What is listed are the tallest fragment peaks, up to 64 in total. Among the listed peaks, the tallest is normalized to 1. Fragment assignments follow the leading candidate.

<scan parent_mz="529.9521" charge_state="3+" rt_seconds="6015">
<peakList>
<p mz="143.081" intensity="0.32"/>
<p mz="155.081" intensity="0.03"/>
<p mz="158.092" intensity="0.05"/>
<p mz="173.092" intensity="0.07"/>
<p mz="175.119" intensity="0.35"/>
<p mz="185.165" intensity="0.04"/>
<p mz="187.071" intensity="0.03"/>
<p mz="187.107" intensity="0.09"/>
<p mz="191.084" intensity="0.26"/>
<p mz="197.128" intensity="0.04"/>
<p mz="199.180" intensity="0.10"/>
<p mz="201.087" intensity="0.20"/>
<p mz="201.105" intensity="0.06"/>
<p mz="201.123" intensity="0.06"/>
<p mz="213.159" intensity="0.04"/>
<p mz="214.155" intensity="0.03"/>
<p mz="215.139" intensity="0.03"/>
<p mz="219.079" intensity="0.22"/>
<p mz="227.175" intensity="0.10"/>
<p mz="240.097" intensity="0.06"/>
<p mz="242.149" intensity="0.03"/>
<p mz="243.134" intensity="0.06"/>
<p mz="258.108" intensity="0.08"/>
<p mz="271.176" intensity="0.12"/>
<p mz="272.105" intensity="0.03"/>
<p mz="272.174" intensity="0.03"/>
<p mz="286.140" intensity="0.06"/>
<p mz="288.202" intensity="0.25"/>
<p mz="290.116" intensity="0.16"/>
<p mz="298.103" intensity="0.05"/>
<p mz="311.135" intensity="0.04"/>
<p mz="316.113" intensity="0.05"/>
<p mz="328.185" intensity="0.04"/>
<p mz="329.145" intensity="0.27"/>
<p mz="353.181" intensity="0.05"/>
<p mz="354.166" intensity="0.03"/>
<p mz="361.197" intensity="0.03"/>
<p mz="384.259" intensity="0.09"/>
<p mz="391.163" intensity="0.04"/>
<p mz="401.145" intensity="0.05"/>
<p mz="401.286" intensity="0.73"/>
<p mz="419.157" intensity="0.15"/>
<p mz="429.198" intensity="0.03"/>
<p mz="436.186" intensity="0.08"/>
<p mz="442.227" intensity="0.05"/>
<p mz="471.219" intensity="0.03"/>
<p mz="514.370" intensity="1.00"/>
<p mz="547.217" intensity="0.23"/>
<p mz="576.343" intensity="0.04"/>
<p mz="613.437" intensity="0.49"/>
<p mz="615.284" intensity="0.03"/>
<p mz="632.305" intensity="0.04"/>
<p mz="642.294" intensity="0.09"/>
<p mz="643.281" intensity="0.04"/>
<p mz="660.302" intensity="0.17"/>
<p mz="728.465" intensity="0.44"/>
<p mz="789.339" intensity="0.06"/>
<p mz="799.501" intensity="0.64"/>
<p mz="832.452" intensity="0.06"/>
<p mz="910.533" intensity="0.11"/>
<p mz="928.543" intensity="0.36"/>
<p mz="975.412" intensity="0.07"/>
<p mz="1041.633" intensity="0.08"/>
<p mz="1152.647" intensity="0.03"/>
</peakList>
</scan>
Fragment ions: y(1) 175.12, y(2) 288.20, y(3) 401.29, y(4) 514.37, y(5) 613.44, y(6) 728.47, y(7) 799.50, y(8) 928.54, y(9) 1041.63, b(2) 219.08, b(3) 290.12, b(4) 419.16, b(5) 547.22, b(6) 660.30, b(7) 789.34, b(9) 975.41, y(1)-NH3 158.09, y(2)-NH3 271.18, y(3)-NH3 384.26, y(8)-H2O 910.53, y(10)-H2O(2+) 576.34, b(3)-H2O 272.11, b(4)-H2O 401.15, b(6)-H2O 642.29, a(2) 191.08, a(4) 391.16, a(6) 632.31, int AE-CO 173.09, int VI-CO 185.17, int AD 187.07, int IL-CO 199.18, int AE 201.09, int VI 213.16, int QI-CO 214.16, int IE-CO 215.14, int IL 227.18, int EQ-H2O 240.10, int QI 242.15, int IE 243.13, int EQ 258.11, int ADV 286.14, int EAD-H2O 298.10, int AEQ-H2O 311.14, int EAD 316.11, int DVI 328.19, int AEQ 329.15, int IEAD 429.20, int AEQI 442.23
Sequence: SMAEQIEADVILLR
Estimated probability: 99%
Modified residues: none; Monoisotopic mass: 1586.8338 Da; Precursor mass error: +0.4 ppm; Cleavages seen: 12 of 13; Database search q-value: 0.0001; Protein: GTP-binding protein 1 (Gtpbp1, D2XV59); Organism: Rattus norvegicus; Measured neutral mass: 1586.834 Da; Residues whose order the peaks leave open: S1-M2

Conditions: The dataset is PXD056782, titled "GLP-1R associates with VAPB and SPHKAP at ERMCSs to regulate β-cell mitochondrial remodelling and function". The sample derives from Rattus norvegicus. Sample conditions: material: beta cell line (insulinoma cells); extract: anti-FLAG co-immunoprecipitate, on-bead tryptic digest. The proteins underwent trypsin digestion. Instrument = Q Exactive; fragmentation = HCD.